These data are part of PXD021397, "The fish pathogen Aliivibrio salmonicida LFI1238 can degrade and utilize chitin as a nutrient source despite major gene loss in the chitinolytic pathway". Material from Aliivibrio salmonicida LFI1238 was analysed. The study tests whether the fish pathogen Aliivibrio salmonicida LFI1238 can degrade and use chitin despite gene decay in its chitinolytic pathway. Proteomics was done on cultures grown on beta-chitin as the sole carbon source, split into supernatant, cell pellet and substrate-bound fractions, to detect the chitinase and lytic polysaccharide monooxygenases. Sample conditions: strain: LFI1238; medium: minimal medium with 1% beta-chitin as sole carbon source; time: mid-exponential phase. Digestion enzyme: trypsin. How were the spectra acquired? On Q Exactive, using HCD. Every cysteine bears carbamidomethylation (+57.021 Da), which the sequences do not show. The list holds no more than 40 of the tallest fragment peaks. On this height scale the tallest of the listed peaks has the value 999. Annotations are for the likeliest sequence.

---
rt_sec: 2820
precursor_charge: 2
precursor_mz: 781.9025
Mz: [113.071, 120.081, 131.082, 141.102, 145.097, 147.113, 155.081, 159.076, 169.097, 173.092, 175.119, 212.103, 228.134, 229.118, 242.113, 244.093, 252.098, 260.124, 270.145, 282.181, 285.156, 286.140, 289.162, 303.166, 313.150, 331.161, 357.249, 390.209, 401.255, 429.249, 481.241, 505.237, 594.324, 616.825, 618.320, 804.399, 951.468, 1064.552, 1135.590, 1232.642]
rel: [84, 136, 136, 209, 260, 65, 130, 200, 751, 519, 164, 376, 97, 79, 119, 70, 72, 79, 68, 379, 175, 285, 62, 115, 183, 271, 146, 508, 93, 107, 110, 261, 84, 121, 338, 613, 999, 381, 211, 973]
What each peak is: 951.468 (y7), 1232.642 (y10), 169.097 (internal-PA), 804.399 (y6), 173.092 (b2), 390.209 (y3), 1064.552 (y8), 282.181 (internal-PAI), 212.103 (b3-H2O), 618.320 (y5), 331.161 (b4), 505.237 (y4), 145.097 (a2), 1135.590 (y9), 141.102 (internal-PA-CO), 159.076 (internal-TG), 313.150 (b4-H2O), 175.119 (y1), 120.081 (immonium F), 131.082 (internal-TG-CO), 155.081 (b2-H2O), 616.825 (y10++), 242.113 (internal-TGT-H2O), 303.166 (a4), 481.241 (b6-H2O), 429.249 (internal-PAIF), 594.324 (b7-H2O), 229.118 (internal-LD), 260.124 (internal-TGT), 270.145 (internal-TPA), 289.162 (y2)
Possible peptides:
  ATGTPAIFWLDTNR - very high, 99%
Modified residues: none
Formula: C71H107N19O21
Mass error: +1.0 ppm
Cleavages seen: 11 of 13
Source protein: Isocitrate dehydrogenase [NADP] (icd, B6EIM0)
Protein's organism: Aliivibrio salmonicida